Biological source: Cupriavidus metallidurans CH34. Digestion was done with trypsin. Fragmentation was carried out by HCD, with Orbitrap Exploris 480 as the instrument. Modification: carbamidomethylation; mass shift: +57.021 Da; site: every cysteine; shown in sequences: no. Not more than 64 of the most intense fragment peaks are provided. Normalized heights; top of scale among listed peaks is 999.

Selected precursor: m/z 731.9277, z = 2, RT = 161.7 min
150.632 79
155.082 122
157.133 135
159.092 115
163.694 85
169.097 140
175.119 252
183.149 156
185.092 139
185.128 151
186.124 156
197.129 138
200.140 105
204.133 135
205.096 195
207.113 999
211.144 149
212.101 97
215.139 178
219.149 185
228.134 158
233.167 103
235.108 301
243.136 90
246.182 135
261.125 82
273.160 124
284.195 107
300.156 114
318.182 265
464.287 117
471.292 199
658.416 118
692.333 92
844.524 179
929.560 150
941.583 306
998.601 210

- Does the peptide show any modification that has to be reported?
  No.

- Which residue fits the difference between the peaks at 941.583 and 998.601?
  Difference 57.018, in line with glycine (G) (residue mass 57.021).

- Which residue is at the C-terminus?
  Lysine (K)

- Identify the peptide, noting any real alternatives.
  FGLFGPPGIILFGK 99%

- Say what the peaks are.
  186.124 [y2-H2O] | 204.133 [y2] | 205.096 [b2] | 284.195 [internal GII] | 318.182 [b3] | 464.287 [y4] | 471.292 [y9++] | 844.524 [y8] | 941.583 [y9] | 998.601 [y10]